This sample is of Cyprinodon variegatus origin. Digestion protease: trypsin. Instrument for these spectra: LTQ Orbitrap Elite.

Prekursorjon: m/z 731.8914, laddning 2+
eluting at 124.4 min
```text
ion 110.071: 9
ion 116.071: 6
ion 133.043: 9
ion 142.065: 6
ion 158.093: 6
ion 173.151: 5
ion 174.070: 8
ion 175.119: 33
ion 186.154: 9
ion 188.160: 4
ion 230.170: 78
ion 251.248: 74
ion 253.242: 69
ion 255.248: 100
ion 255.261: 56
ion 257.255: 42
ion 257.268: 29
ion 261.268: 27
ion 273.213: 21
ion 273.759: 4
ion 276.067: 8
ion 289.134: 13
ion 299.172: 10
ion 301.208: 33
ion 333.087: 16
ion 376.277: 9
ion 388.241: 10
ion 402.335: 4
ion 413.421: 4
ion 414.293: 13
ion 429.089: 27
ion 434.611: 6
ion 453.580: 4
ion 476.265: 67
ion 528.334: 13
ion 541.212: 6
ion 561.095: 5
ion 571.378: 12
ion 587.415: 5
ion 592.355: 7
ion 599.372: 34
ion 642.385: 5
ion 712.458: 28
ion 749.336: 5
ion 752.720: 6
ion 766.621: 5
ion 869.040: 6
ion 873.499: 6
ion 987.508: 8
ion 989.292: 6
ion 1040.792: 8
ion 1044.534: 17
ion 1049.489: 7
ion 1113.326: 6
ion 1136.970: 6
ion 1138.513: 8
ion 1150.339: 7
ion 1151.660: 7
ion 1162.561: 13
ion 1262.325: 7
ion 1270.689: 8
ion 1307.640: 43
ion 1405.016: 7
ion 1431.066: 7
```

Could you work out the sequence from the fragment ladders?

The precursor has m/z 731.8914 and charge 2+, which gives a neutral mass of 1461.768 Da.

y ions, from the C-terminus, starting at water plus a proton (19.018):
y1 175.119: +156.101 = R
y ion 476.265: +301.146 = a gap, left open
y ion 1049.489: +573.224 = a gap, left open
y ion 1162.561: +113.072 = L/I
Final y -> MH+: 300.21 = A with the terminal +229.16

b fragments, read from the N-terminus, starting with one proton (1.007):
b1 301.208: +300.201 = A with the terminal +229.16
b2 414.293: +113.085 = L/I
b3 528.334: +114.041 = N
b4 599.372: +71.038 = A
b5 712.458: +113.086 = L/I
b7 987.508: +275.050 = a gap, perhaps C(+57.02) + D
b8 1044.534: +57.026 = G
Spacing between the final b ion and MH+ minus water: 400.23 = a gap, left open

b 1044.534 plus y 175.119 differs from the neutral mass plus two protons by 244.13 = a gap, perhaps F + P, or L/I + M

Partial sequence: [TMT6plex]-ALNAL[gap 275.050]G[gap 244.13]R. Any L could be I.

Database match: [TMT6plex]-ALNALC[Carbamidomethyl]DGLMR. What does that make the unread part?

275.050: C[Carbamidomethyl]D, 275.058 by calculation
244.13: LM, 244.125 by calculation
Calculated mass 1461.763 Da; observed 1461.768 Da.

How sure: 99%
Explained peaks: 133.043: imm C(cam), 158.093: y1-17, 175.119: y1, 230.170: tag ion, 273.213: a1, 289.134: y2-17, 299.172: int LNA, 301.208: b1, 333.087: int C[Carbamidomethyl]DG, 414.293: b2, 476.265: y4, 528.334: b3, 571.378: a4, 599.372: b4, 712.458: b5, 987.508: b7, 1044.534: b8, 1049.489: y9, 1162.561: y10